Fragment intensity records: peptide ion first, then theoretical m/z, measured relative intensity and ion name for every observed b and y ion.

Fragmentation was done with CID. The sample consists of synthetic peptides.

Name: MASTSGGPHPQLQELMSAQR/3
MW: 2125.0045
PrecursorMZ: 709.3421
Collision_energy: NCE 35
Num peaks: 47
203.085 1 b2
231.127 1 y4^2+
290.117 2 b3
303.178 1 y2
353.189 1 y6^2+
374.215 2 y3
391.165 1 b4
413.679 1 b9^2+
461.247 5 y4
462.206 1 b10^2+
478.197 1 b5
481.740 1 y8^2+
526.235 1 b11^2+
535.218 1 b6
538.282 1 y9^2+
582.777 1 b12^2+
592.240 7 b7
592.287 7 y5
602.311 2 y10^2+
646.806 3 b13^2+
650.838 5 y11^2+
689.292 2 b8
705.371 1 y6
719.367 1 y12^2+
767.870 8 b15^2+
767.893 8 y13^2+
796.404 5 y14^2+
824.915 44 y15^2+
826.351 2 b9
833.390 3 b16^2+
834.414 5 y7
868.431 42 y16^2+
876.906 1 b17^2+
912.424 1 b18^2+
918.955 30 y17^2+
923.404 1 b10
962.471 100 y18^2+
962.472 100 y8
997.989 20 y19^2+
1051.463 1 b11
1075.556 1 y9
1164.547 1 b12
1203.615 1 y10
1292.605 1 b13
1300.668 1 y11
1534.732 1 b15
1534.779 1 y13

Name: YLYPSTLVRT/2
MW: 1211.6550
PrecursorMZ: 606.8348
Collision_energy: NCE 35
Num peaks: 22
276.167 3 y2
277.155 32 b2
295.187 1 y5^2+
338.703 1 y6^2+
375.235 2 y3
387.229 4 y7^2+
440.218 28 b3
468.761 64 y8^2+
488.319 4 y4
525.303 1 y9^2+
537.271 2 b4
547.306 10 b9^2+
589.367 8 y5
624.303 1 b5
676.399 4 y6
725.350 1 b6
773.452 100 y7
838.435 1 b7
936.515 37 y8
937.503 15 b8
1049.599 1 y9
1093.604 1 b9

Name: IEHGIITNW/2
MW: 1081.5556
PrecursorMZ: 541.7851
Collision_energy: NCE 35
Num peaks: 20
205.097 36 y1
219.111 1 b4^2+
243.134 3 b2
319.140 38 y2
332.195 1 b6^2+
380.193 5 b3
382.719 1 b7^2+
420.188 48 y3
437.214 5 b4
439.740 9 b8^2+
485.243 1 y8^2+
533.272 53 y4
550.298 41 b5
646.356 2 y5
663.382 100 b6
703.377 2 y6
764.430 30 b7
840.436 3 y7
878.473 94 b8
969.479 1 y8

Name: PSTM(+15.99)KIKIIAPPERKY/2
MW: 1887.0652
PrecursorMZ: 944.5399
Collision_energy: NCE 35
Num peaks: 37
286.140 1 b3
310.176 1 y2
433.175 3 b4
458.270 1 b8^2+
466.277 7 y3
487.277 1 y8^2+
514.812 1 b9^2+
550.331 1 b10^2+
561.270 5 b5
595.320 1 y4
647.384 2 b12^2+
664.408 1 y11^2+
674.354 9 b6
692.373 5 y5
711.905 1 b13^2+
728.456 2 y12^2+
789.425 100 y6
802.449 9 b7
852.497 7 y14^2+
854.003 67 b15^2+
860.462 44 y7
896.013 6 y15^2+
915.533 13 b8
973.547 28 y8
1028.617 15 b9
1086.631 30 y9
1099.654 37 b10
1196.707 3 b11
1214.726 26 y10
1293.760 1 b12
1327.810 9 y11
1422.802 3 b13
1455.905 2 y12
1578.904 1 b14
1602.940 1 y13
1703.988 1 y14
1791.020 1 y15

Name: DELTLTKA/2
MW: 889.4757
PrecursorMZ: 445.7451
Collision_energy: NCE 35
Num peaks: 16
218.150 9 y2
245.077 47 b2
267.168 1 y5^2+
319.198 11 y3
323.710 2 y6^2+
358.161 21 b3
388.232 1 y7^2+
401.221 100 b7^2+
432.282 20 y4
459.209 14 b4
533.329 47 y5
572.293 7 b5
646.413 59 y6
673.340 28 b6
775.456 1 y7
801.435 17 b7

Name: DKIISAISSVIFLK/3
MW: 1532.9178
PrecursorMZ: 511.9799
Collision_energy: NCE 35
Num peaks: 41
147.113 2 y1
179.110 2 b3^2+
204.136 1 y3^2+
244.129 6 b2
260.197 10 y2
279.168 1 b5^2+
310.213 5 y5^2+
314.687 4 b6^2+
353.729 12 y6^2+
357.213 28 b3
371.229 57 b7^2+
397.245 75 y7^2+
407.265 39 y3
414.745 44 b8^2+
453.787 31 y8^2+
458.261 7 b9^2+
470.297 17 b4
489.305 13 y9^2+
507.795 1 b10^2+
520.349 93 y4
532.821 7 y10^2+
557.329 4 b5
564.337 24 b11^2+
589.363 1 y11^2+
619.418 44 y5
628.366 100 b6
637.871 14 b12^2+
645.905 6 y12^2+
694.413 24 b13^2+
706.450 47 y6
709.953 2 y13^2+
741.451 49 b7
793.482 97 y7
828.483 9 b8
906.566 3 y8
915.515 3 b9
977.603 1 y9
1014.583 6 b10
1064.635 1 y10
1127.667 1 b11
1274.735 1 b12

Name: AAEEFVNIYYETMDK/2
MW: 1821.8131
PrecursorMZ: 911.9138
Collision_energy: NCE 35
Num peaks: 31
262.140 1 y2
272.124 1 b3
393.180 4 y3
401.167 6 b4
475.202 1 y7^2+
494.228 16 y4
548.235 11 b5
623.271 16 y5
638.300 1 y10^2+
647.304 20 b6
711.834 1 y11^2+
761.346 8 b7
776.355 2 y12^2+
786.334 42 y6
840.877 5 y13^2+
874.430 38 b8
876.395 2 y14^2+
949.397 100 y7
1037.494 19 b9
1062.481 24 y8
1176.524 89 y9
1200.557 9 b10
1275.593 38 y10
1329.600 12 b11
1422.661 21 y11
1430.647 4 b12
1551.704 6 y12
1561.688 2 b13
1676.715 2 b14
1680.746 1 y13
1751.783 1 y14

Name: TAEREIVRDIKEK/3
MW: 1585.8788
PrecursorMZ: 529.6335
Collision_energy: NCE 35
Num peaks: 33
173.092 2 b2
259.171 1 y4^2+
276.155 3 y2
294.143 1 b5^2+
302.135 1 b3
350.685 2 b6^2+
394.735 1 y6^2+
400.219 1 b7^2+
404.250 1 y3
444.269 1 y7^2+
458.236 3 b4
478.270 7 b8^2+
500.811 17 y8^2+
517.334 36 y4
535.783 34 b9^2+
565.332 1 y9^2+
587.278 10 b5
592.325 4 b10^2+
632.361 2 y5
643.383 10 y10^2+
656.373 63 b11^2+
700.362 6 b6
707.904 6 y11^2+
720.894 100 b12^2+
743.423 1 y12^2+
788.462 1 y6
799.431 2 b7
887.531 1 y7
955.532 1 b8
1000.615 1 y8
1070.559 1 b9
1129.658 1 y9
1183.643 1 b10

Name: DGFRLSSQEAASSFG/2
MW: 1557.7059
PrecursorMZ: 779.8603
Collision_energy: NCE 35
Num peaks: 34
223.108 4 y2
310.140 11 y3
320.124 2 b3
382.190 1 b7^2+
397.172 23 y4
446.220 4 b8^2+
468.209 13 y5
476.225 7 b4
510.741 2 b9^2+
539.246 12 y6
546.259 15 b10^2+
581.778 49 b11^2+
589.309 13 b5
620.302 2 y12^2+
625.294 25 b12^2+
668.289 27 y7
668.810 27 b13^2+
676.341 31 b6
722.347 7 y14^2+
742.344 71 b14^2+
763.373 18 b7
796.347 5 y8
883.379 12 y9
891.432 26 b8
970.411 8 y10
1020.474 30 b9
1083.495 6 y11
1091.512 38 b10
1162.549 100 b11
1239.596 2 y12
1249.581 44 b12
1336.613 25 b13
1386.665 1 y13
1443.686 1 y14